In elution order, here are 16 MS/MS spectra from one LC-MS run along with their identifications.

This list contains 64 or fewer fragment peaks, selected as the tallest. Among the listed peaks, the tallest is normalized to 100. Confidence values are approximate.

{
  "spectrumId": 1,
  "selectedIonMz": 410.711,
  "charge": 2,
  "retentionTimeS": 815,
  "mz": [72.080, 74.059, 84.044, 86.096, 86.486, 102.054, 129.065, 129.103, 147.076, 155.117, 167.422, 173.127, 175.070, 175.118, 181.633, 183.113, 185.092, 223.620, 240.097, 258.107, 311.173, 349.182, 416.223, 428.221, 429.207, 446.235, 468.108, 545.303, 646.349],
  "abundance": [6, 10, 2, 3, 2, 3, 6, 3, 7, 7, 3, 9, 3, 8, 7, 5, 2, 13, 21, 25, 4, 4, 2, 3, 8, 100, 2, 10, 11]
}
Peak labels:
  175.118 y1 +R
  349.182 y3 +SS
  446.235 y4 +P
  223.620 y4^2+
  545.303 y5 +V
  646.349 y6 +T
  175.070 b2 +SS
  428.221 y4-H2O
  429.207 y4-NH3
  258.107 b3-H2O
  147.076 a2
  185.092 int(PS)
  72.080 immonium V
  74.059 immonium T
Top candidate: SSTVPSSR
Chance of being right: 0.99
Theoretical neutral mass: 819.4086 Da
Measured neutral mass: 819.407 Da

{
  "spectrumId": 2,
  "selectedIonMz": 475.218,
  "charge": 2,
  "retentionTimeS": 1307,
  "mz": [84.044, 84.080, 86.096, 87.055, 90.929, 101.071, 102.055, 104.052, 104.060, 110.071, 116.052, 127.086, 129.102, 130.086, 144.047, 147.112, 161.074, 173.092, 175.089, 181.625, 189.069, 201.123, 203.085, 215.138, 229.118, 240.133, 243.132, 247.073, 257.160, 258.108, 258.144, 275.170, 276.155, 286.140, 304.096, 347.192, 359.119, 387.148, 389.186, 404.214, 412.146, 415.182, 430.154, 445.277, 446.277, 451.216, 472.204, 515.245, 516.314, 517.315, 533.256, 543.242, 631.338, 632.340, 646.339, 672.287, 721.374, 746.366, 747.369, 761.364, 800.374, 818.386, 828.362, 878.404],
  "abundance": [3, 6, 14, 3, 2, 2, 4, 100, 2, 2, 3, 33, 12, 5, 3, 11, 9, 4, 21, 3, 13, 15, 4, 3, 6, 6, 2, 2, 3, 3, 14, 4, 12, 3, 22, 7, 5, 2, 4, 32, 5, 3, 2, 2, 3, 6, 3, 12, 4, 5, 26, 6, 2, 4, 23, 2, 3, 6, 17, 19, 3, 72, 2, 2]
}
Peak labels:
  147.112 y1 +K
  276.155 y2 +E
  347.192 y3 +A
  404.214 y4 +G
  533.256 y5 +E
  646.339 y6 +I
  761.364 y7 +D
  818.386 y8 +G
  189.069 b2 +MG
  304.096 b3 +D
  129.102 y1-H2O
  130.086 y1-NH3
  258.144 y2-H2O
  515.245 y5-H2O
  800.374 y8-H2O
  161.074 a2
  201.123 int(DI-CO)
  215.138 int(IE-CO)
  229.118 int(DI)
  243.132 int(IE)
  258.108 int(EGA)
  286.140 int(GDI)
  387.148 int(EGAE)
  415.182 int(GDIE)
  84.044 immonium E-H2O
  84.080 immonium K-NH3
  86.096 immonium L/I
  102.055 immonium E
  104.052 immonium M
Top candidate: MGDIEGAEK
Chance of being right: 0.99
Theoretical neutral mass: 948.4222 Da
Measured neutral mass: 948.421 Da
Another precursor seems to contribute: AMDDAGLQK (2+), giving b2 203.085, y2 275.170, y4 445.277, y5 516.314, y6 631.338, y7 746.366

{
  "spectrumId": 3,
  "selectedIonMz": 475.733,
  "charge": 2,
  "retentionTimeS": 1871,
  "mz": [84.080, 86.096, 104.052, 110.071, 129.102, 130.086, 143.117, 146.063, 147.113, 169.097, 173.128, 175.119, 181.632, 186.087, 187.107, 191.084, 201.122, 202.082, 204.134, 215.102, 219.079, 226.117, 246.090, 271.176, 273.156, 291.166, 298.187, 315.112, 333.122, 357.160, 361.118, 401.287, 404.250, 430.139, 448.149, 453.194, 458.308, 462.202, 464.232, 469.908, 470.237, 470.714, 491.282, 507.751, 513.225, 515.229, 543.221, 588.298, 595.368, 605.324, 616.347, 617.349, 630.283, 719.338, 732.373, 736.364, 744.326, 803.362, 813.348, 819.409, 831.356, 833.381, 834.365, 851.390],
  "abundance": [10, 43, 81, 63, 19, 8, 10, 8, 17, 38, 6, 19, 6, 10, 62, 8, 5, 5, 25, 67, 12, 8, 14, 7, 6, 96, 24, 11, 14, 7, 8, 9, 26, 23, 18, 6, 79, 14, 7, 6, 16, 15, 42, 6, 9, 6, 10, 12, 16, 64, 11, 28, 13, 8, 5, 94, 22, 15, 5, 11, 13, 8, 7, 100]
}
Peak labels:
  147.113 y1 +K
  204.134 y2 +G
  291.166 y3 +S
  404.250 y4 +I
  491.282 y5 +S
  605.324 y6 +N
  736.364 y7 +M
  851.390 y8 +D
  215.102 b2 +VD
  129.102 y1-H2O
  130.086 y1-NH3
  273.156 y3-H2O
  588.298 y6-NH3
  719.338 y7-NH3
  833.381 y8-H2O
  834.365 y8-NH3
  187.107 a2
  173.128 int(SI-CO)
  201.122 int(SI)
  202.082 int(NS)
  246.090 int(MN)
  315.112 int(MNS-H2O)
  333.122 int(MNS)
  361.118 int(DMN)
  448.149 int(DMNS)
  84.080 immonium K-NH3
  86.096 immonium L/I
  104.052 immonium M
Top candidate: VDMNSISGK
Chance of being right: 0.99
Theoretical neutral mass: 949.4539 Da
Measured neutral mass: 949.451 Da

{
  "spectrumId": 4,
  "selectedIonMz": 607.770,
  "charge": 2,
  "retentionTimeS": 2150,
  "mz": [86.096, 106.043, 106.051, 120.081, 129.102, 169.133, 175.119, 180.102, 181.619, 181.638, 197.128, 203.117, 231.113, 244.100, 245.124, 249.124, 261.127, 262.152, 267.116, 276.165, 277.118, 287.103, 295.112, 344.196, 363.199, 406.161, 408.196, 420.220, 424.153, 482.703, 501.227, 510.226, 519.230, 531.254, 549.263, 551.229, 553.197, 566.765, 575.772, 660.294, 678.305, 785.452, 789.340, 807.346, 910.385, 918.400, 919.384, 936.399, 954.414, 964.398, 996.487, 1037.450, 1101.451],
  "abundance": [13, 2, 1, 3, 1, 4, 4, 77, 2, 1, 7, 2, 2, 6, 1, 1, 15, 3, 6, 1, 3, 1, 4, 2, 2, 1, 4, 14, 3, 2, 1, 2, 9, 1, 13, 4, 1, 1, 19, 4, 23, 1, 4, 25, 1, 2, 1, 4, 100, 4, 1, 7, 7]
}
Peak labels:
  175.119 y1 +R
  262.152 y2 +S
  363.199 y3 +T
  420.220 y4 +G
  549.263 y5 +E
  678.305 y6 +E
  807.346 y7 +E
  954.414 y8 +F
  1101.451 y9 +M(ox)
  551.229 y9^2+
  261.127 b2 +IM(ox)
  408.196 b3 +F
  245.124 y2-NH3
  531.254 y5-H2O
  660.294 y6-H2O
  789.340 y7-H2O
  936.399 y8-H2O
  1037.450 y9-CH4SO
  197.128 b2-CH4SO
  344.196 b3-CH4SO
  519.230 b4-H2O
  575.772 parent-CH4SO^2+
  249.124 int(FE-CO)
  267.116 int(M(ox)F-CO)
  277.118 int(FE)
  295.112 int(M(ox)F)
  406.161 int(FEE)
  424.153 int(M(ox)FE)
  553.197 int(M(ox)FEE)
  86.096 immonium L/I
  120.081 immonium F
Top candidate: IM(ox)FEEEGTSR
Chance of being right: 0.99
Theoretical neutral mass: 1213.5285 Da
Measured neutral mass: 1213.525 Da

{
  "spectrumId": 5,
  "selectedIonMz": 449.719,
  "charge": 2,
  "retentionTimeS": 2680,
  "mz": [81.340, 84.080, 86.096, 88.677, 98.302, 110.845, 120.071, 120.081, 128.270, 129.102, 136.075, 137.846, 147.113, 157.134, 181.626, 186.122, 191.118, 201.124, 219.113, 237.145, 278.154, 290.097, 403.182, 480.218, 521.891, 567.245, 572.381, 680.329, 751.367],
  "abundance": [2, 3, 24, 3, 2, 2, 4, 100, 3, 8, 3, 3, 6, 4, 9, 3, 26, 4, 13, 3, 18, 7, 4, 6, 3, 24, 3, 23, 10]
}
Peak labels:
  147.113 y1 +K
  278.154 y2 +M
  480.218 y4 +SD
  567.245 y5 +S
  680.329 y6 +I
  751.367 y7 +A
  219.113 b2 +FA
  129.102 y1-H2O
  191.118 a2
  201.124 int(IS)
  290.097 int(SSD)
  403.182 int(ISSD)
  84.080 immonium K-NH3
  86.096 immonium L/I
  120.081 immonium F
Top candidate: FAISSDMK
Chance of being right: 0.99
Theoretical neutral mass: 897.4266 Da
Measured neutral mass: 897.423 Da

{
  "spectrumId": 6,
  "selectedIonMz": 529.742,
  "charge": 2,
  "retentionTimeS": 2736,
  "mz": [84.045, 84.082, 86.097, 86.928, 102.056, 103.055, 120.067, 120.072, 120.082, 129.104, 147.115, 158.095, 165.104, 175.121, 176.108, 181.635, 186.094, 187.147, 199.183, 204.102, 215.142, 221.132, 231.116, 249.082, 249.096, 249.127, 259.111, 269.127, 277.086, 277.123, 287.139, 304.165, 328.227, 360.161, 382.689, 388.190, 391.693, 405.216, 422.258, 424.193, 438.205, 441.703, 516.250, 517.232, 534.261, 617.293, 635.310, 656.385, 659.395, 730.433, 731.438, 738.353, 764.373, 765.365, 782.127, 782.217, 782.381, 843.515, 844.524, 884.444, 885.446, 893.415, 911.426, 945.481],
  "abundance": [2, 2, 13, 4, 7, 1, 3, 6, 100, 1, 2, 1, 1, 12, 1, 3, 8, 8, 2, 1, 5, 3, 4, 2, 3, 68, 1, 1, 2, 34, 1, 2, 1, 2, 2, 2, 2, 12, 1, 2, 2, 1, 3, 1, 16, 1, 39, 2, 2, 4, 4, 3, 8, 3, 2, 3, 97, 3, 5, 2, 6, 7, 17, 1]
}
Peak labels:
  175.121 y1 +R
  304.165 y2 +E
  405.216 y3 +T
  534.261 y4 +E
  635.310 y5 +T
  782.381 y6 +F
  391.693 y6^2+
  911.426 y7 +E
  277.123 b2 +FE
  424.193 b3 +F
  158.095 y1-NH3
  287.139 y2-NH3
  388.190 y3-NH3
  516.250 y4-H2O
  517.232 y4-NH3
  617.293 y5-H2O
  764.373 y6-H2O
  382.689 y6-H2O^2+
  893.415 y7-H2O
  259.111 b2-H2O
  249.127 a2
  84.045 immonium E-H2O
  102.056 immonium E
  120.082 immonium F
Top candidate: FEFTETER
Chance of being right: 0.99
Theoretical neutral mass: 1057.4716 Da
Measured neutral mass: 1057.469 Da

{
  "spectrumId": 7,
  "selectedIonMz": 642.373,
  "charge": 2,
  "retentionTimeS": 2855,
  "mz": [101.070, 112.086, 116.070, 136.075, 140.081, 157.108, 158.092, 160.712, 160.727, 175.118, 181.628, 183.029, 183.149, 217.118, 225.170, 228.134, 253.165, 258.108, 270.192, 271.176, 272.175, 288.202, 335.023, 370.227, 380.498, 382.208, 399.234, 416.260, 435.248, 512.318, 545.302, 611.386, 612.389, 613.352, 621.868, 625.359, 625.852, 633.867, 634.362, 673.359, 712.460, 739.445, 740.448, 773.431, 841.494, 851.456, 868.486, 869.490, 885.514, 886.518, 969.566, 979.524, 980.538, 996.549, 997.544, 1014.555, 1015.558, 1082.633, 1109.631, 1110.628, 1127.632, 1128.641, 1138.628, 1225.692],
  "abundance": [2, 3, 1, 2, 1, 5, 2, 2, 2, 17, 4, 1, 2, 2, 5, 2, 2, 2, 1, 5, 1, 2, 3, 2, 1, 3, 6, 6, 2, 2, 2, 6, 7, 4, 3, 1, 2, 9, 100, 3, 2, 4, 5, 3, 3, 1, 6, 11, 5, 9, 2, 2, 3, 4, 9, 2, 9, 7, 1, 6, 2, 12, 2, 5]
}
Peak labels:
  175.118 y1 +R
  288.202 y2 +I
  416.260 y3 +Q
  545.302 y4 +E
  673.359 y5 +Q
  885.514 y7 +LV
  1014.555 y8 +E
  1127.632 y9 +L
  270.192 b2 +RL
  399.234 b3 +E
  512.318 b4 +L
  611.386 b5 +V
  739.445 b6 +Q
  370.227 b6^2+
  868.486 b7 +E
  996.549 b8 +Q
  1109.631 b9 +I
  157.108 y1-H2O
  158.092 y1-NH3
  271.176 y2-NH3
  253.165 b2-NH3
  382.208 b3-NH3
  851.456 b7-NH3
  979.524 b8-NH3
  101.070 immonium Q
  112.086 immonium R-NH3
Top candidate: RLELVQEQIR
Chance of being right: 0.99
Theoretical neutral mass: 1282.7357 Da
Measured neutral mass: 1282.731 Da

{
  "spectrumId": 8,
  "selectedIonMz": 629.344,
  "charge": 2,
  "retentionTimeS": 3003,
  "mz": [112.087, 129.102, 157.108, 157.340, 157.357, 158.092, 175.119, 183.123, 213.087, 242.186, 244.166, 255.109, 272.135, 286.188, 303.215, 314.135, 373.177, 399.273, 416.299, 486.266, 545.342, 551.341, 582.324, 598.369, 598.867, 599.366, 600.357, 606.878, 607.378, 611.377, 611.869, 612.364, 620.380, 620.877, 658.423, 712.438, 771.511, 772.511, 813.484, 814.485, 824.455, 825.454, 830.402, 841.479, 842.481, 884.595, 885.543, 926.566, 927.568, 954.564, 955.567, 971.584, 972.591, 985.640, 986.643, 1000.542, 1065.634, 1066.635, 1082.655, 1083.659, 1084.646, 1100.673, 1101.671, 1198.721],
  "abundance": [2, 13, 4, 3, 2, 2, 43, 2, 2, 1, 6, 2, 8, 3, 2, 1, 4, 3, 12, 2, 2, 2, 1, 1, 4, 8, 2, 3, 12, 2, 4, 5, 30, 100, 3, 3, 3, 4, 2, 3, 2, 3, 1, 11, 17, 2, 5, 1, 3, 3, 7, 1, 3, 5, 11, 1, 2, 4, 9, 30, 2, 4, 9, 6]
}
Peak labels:
  244.166 y2 +PK
  1000.542 y9
  373.177 b3 +KED
  830.402 b7
  129.102 y1-H2O
Top candidate: KEDPFVNIAPK
Chance of being right: 0.90
Theoretical neutral mass: 1256.6765 Da
Measured neutral mass: 1256.673 Da

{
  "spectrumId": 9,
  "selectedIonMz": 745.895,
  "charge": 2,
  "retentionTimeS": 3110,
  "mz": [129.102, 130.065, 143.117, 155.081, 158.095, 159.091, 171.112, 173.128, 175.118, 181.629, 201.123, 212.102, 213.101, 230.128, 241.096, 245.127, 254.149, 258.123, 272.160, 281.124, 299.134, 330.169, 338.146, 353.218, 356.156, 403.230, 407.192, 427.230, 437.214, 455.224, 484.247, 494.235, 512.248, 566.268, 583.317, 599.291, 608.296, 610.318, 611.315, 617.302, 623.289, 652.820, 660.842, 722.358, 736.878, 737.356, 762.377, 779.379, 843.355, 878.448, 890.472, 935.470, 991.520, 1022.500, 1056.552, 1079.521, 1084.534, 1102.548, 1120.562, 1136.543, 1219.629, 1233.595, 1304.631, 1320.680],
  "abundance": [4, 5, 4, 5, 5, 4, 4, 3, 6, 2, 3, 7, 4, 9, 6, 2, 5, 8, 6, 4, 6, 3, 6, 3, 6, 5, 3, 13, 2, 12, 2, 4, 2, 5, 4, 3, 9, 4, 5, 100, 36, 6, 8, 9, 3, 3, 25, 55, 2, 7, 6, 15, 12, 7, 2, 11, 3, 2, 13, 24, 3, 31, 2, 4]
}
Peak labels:
  175.118 y1 +R
  403.230 y3 +VE
  762.377 y6 +PFD
  890.472 y7 +K
  991.520 y8 +T
  1120.562 y9 +E
  1219.629 y10 +V
  610.318 y10^2+
  1320.680 y11 +T
  660.842 y11^2+
  171.112 b2 +AV
  272.160 b3 +T
  1102.548 y9-H2O
  254.149 b3-H2O
  353.218 b4-H2O
  143.117 a2
Top candidate: AVTVETKPFDVER
Chance of being right: 0.99
Theoretical neutral mass: 1489.7777 Da
Measured neutral mass: 1489.775 Da
Another precursor seems to contribute: WAPGGSGVGVGGGGGYR (2+), giving b2 258.123, y6 566.268, y7 623.289, y8 722.358, y9 779.379, y10 878.448, y11 935.470, y12 1022.500, y13 1079.521, y14 1136.543, y15 1233.595, y16 1304.631

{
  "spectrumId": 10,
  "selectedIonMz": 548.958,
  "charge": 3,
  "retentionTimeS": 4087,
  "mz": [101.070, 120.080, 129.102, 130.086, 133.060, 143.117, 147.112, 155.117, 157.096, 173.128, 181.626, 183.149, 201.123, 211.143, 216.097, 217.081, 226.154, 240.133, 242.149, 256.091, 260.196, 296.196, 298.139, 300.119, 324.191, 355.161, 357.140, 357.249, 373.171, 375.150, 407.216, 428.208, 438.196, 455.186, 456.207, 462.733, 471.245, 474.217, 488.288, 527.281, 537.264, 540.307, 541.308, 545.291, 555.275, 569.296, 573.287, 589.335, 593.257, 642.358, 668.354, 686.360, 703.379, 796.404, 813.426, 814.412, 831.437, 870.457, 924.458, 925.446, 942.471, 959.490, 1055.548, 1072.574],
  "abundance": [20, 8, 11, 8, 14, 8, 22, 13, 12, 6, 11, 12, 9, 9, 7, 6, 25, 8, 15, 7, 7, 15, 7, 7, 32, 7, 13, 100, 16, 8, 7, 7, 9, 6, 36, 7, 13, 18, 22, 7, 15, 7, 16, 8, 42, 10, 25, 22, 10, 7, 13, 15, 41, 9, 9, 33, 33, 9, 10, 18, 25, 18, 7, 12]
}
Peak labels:
  147.112 y1 +K
  260.196 y2 +L
  357.249 y3 +P
  488.288 y4 +M
  589.335 y5 +T
  703.379 y6 +N
  831.437 y7 +Q
  959.490 y8 +Q
  1072.574 y9 +L
  157.096 b2 +VG
  373.171 b4 +TD
  474.217 b5 +T
  573.287 b6 +V
  686.360 b7 +L
  130.086 y1-NH3
  813.426 y7-H2O
  814.412 y7-NH3
  407.216 y7-H2O^2+
  471.245 y8-H2O^2+
  1055.548 y9-NH3
  240.133 b3-H2O
  355.161 b4-H2O
  456.207 b5-H2O
  555.275 b6-H2O
  668.354 b7-H2O
  925.446 b9-NH3
  129.102 a2
  545.291 a6
  173.128 int(TV-CO)
  183.149 int(PL-CO)
  201.123 int(TV)
  211.143 int(PL)
  216.097 int(NT)
  217.081 int(TD)
  242.149 int(LQ)
  375.150 int(GTDT)
  101.070 immonium Q
Top candidate: VGTDTVLQQNTMPLK
Chance of being right: 0.99
Theoretical neutral mass: 1643.8553 Da
Measured neutral mass: 1643.852 Da

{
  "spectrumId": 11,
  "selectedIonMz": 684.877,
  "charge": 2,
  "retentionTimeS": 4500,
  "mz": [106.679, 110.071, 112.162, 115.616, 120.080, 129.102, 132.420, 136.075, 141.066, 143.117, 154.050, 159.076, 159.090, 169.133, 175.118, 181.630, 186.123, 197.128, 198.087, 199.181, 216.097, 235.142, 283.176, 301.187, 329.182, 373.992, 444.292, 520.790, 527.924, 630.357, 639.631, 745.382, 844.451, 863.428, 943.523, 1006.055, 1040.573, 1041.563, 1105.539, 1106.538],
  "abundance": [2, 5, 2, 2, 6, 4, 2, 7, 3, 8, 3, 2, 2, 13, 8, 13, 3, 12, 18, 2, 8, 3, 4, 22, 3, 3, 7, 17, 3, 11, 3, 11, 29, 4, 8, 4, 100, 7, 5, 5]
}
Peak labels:
  175.118 y1 +R
  444.292 y4 +VVA
  630.357 y6 +AD
  745.382 y7 +D
  844.451 y8 +V
  943.523 y9 +V
  1040.573 y10 +P
  520.790 y10^2+
  159.076 b2 +AS
  216.097 b3 +G
  329.182 b4 +I
  141.066 b2-H2O
  198.087 b3-H2O
  301.187 a4
  169.133 int(PV-CO)
  197.128 int(PV)
Top candidate: ASGIPVVDADVVAR
Chance of being right: 0.99
Theoretical neutral mass: 1367.7409 Da
Measured neutral mass: 1367.739 Da

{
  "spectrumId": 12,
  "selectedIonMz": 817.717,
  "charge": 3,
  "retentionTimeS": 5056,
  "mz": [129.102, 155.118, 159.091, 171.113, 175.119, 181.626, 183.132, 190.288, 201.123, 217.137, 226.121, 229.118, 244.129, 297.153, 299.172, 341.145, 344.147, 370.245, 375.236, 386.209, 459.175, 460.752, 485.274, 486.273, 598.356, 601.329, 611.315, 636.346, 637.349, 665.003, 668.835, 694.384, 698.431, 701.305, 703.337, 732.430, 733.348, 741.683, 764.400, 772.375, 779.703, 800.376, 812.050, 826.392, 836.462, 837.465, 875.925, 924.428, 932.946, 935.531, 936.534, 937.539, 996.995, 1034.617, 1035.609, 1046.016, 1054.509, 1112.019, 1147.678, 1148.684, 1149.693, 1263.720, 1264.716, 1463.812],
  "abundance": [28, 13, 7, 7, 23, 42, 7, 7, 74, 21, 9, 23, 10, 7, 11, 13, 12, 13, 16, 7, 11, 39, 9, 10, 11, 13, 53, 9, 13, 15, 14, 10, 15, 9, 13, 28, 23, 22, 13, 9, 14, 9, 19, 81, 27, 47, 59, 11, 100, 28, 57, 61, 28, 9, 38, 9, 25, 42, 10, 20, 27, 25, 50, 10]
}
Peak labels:
  175.119 y1 +R
  375.236 y3 +LS
  601.329 y5 +PE
  764.400 y6 +Y
  460.752 y7^2+ +R
  611.315 y10^2+ +SVD
  668.835 y11^2+ +D
  733.348 y12^2+ +E
  826.392 y13^2+ +W
  875.925 y14^2+ +V
  932.946 y15^2+ +N
  996.995 y16^2+ +K
  1054.509 y17^2+ +D
  703.337 y17^3+
  1112.019 y18^2+ +D
  741.683 y18^3+
  229.118 b2 +DL
  344.147 b3 +D
  459.175 b4 +D
  701.305 b6 +KN
  800.376 b7 +V
  486.273 y4-H2O
  244.129 y4-NH3^2+
  924.428 y15-NH3^2+
  201.123 a2
  812.050 parent-NH3^3+
  159.091 immonium W
Top candidate: DLDDKNVWEDSVDRYPELSR
Chance of being right: 0.99
Theoretical neutral mass: 2450.1350 Da
Measured neutral mass: 2450.129 Da

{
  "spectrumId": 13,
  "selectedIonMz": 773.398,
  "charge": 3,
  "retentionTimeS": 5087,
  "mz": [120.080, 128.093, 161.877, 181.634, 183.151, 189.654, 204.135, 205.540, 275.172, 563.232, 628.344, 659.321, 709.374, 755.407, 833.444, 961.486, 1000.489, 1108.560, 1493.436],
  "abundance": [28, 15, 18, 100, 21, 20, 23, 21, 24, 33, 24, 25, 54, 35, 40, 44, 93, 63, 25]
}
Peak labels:
  204.135 y2 +GK
  275.172 y3 +A
  833.444 y8
  1108.560 y10 +FQ
  755.407 b7
  1000.489 b9 +MN
  120.080 immonium F
Top candidate: KDNGQIVMNPLFQSQETIAGK
Chance of being right: 0.90
Theoretical neutral mass: 2317.1736 Da
Measured neutral mass: 2317.172 Da

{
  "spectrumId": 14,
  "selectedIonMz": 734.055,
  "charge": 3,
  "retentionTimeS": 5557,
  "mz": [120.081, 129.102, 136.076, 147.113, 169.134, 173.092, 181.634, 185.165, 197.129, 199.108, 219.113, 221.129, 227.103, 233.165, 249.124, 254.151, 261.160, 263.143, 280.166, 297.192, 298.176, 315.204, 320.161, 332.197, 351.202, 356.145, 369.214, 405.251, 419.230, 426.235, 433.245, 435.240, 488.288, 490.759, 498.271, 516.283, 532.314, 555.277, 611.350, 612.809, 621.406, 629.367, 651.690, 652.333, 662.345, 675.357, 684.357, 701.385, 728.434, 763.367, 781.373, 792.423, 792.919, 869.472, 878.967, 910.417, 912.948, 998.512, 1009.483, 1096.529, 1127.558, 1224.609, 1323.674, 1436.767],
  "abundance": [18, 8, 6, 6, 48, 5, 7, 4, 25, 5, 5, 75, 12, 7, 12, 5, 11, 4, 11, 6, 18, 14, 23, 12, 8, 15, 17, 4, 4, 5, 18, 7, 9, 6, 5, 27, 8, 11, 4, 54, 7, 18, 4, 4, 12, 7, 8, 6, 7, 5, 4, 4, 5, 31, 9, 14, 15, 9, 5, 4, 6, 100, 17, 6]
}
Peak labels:
  147.113 y1 +K
  315.204 y3 +PA
  701.385 y6 +KEE
  869.472 y8 +PA
  435.240 y8^2+
  998.512 y9 +E
  1127.558 y10 +E
  1224.609 y11 +P
  612.809 y11^2+
  1323.674 y12 +V
  662.345 y12^2+
  1436.767 y13 +I
  792.423 y14^2+ +F
  249.124 b2 +TF
  878.967 b16^2+
  129.102 y1-H2O
  297.192 y3-H2O
  298.176 y3-NH3
  426.235 y4-H2O
  555.277 y5-H2O
  684.357 y6-NH3
  490.759 y9-H2O^2+
  221.129 a2
  169.134 int(PV-CO)
  173.092 int(TA)
  197.129 int(PV)
  199.108 int(PE-CO)
  219.113 int(AF)
  227.103 int(PE)
  233.165 int(FI-CO)
  261.160 int(FI)
  320.161 int(TAF)
  332.197 int(AFI)
  356.145 int(PEE)
  369.214 int(PVTA)
  419.230 int(VTAF)
  433.245 int(TAFI)
  516.283 int(PVTAF)
  629.367 int(PVTAFI)
  652.333 int(PEEPAK)
  120.081 immonium F
  792.919 y14^2+ isotope
Top candidate: TFPVTAFIVPEEPAKEEPAK
Chance of being right: 0.98
Theoretical neutral mass: 2199.1463 Da
Measured neutral mass: 2199.143 Da

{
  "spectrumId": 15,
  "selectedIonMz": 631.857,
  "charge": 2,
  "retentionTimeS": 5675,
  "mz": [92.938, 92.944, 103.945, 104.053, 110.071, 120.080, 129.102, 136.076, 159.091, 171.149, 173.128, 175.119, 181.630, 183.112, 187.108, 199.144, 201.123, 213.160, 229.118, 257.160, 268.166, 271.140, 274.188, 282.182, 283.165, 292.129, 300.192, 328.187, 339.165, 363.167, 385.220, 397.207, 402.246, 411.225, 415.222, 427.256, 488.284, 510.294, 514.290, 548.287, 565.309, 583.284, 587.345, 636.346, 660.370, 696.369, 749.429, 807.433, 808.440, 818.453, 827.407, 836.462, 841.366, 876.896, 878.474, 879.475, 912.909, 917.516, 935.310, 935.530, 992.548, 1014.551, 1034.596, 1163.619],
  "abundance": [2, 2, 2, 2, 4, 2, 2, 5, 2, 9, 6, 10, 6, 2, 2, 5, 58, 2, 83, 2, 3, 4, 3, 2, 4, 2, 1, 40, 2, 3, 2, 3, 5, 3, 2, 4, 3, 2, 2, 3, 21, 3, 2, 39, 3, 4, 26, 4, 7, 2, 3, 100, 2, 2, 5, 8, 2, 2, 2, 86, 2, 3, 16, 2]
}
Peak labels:
  175.119 y1 +R
  836.462 y7
  935.530 y8 +V
  1034.596 y9 +V
  229.118 b2 +LD
  328.187 b3 +V
  427.256 b4 +V
  818.453 y7-H2O
  917.516 y8-H2O
  201.123 a2
  300.192 a3
  171.149 int(VV-CO)
  199.144 int(VV)
  213.160 int(VI)
  136.076 immonium Y
Top candidate: LDVVAYNTVIR
Chance of being right: 0.85
Theoretical neutral mass: 1261.7030 Da
Measured neutral mass: 1261.699 Da

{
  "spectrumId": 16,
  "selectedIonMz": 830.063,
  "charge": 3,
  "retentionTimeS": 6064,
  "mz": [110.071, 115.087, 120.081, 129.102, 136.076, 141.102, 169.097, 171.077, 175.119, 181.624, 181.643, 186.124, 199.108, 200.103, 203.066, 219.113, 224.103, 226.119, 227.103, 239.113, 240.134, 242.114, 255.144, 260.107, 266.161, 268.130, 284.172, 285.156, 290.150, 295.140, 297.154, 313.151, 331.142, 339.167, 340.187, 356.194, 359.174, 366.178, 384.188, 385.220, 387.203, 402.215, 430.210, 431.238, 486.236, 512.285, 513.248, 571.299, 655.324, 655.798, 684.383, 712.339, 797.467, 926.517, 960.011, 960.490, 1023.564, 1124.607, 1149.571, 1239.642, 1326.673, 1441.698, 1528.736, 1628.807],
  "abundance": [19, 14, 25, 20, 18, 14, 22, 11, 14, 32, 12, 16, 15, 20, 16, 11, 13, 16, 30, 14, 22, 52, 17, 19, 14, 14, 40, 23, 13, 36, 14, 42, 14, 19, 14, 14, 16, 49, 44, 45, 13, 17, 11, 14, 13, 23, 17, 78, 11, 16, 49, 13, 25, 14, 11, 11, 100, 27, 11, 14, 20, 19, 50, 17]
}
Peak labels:
  284.172 y2 +HK
  385.220 y3 +T
  571.299 y4 +W
  684.383 y5 +I
  797.467 y6 +I
  926.517 y7 +E
  1023.564 y8 +P
  512.285 y8^2+
  1124.607 y9 +T
  1239.642 y10 +D
  1326.673 y11 +S
  1441.698 y12 +D
  1528.736 y13 +S
  242.114 b3 +SGP
  313.151 b4 +A
  384.188 b5 +A
  129.102 y1-H2O
  266.161 y2-H2O
  224.103 b3-H2O
  295.140 b4-H2O
  366.178 b5-H2O
  513.248 b6-H2O
  655.324 b8-H2O
  712.339 b9-H2O
  285.156 a4
  356.194 a5
  141.102 int(PA-CO)
  169.097 int(PA)
  199.108 int(TP)
  200.103 int(AAG)
  203.066 int(SD)
  219.113 int(AF)
  226.119 int(GPA)
  227.103 int(PE)
  239.113 int(TH)
  240.134 int(PAA)
  260.107 int(AGM)
  290.150 int(AAF)
  297.154 int(GPAA)
  331.142 int(AAGM)
  340.187 int(PEI)
  359.174 int(AGMV)
  387.203 int(PAAF)
  110.071 immonium H
  120.081 immonium F
Top candidate: SGPAAFAAGMVSDSDTPEIIWTHK
Chance of being right: 0.99
Theoretical neutral mass: 2487.1740 Da
Measured neutral mass: 2487.167 Da

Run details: organism=Arabidopsis thaliana. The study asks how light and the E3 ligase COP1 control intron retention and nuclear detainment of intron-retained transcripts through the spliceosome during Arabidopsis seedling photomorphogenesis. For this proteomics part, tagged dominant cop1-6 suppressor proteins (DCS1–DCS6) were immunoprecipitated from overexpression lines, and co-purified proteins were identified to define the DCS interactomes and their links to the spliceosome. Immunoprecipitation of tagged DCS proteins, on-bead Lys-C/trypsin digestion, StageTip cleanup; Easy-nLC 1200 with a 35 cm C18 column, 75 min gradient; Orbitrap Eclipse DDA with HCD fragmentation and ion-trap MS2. Sample details: genotype: DCS3 overexpression (HA tag); treatment: immunoprecipitation bait DCS3 (HA tag). The digest was prepared with trypsin. Fragmentation technique: HCD.